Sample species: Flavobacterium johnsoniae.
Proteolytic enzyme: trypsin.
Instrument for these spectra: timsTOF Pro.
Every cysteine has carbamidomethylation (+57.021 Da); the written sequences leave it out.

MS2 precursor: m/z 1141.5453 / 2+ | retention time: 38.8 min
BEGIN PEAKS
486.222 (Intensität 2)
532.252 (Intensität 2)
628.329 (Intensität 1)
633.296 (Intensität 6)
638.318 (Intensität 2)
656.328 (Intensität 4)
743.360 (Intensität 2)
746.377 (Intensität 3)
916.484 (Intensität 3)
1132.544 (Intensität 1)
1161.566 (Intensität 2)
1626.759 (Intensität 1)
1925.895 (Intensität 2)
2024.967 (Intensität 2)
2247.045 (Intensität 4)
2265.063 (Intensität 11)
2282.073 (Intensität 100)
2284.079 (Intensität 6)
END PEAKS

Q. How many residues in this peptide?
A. It contains 20 residues.

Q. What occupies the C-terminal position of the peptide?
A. The residue is arginine (R).

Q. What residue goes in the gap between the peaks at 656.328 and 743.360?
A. The step is 87.032; serine (S) has residue mass 87.032 and matches it.

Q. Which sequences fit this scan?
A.
1. EQVEGISTNYNMGLITNNER, 99%

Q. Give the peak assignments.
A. 532.252 (y4), 633.296 (y5), 746.377 (y6), 916.484 (y8), 1161.566 (y10), 1626.759 (y14), 1925.895 (y17), 2024.967 (y18), 486.222 (b4), 656.328 (b6), 743.360 (b7), 638.318 (b6-H2O), 628.329 (a6), 1132.544 (parent-H2O^2+), 2282.073 (parent)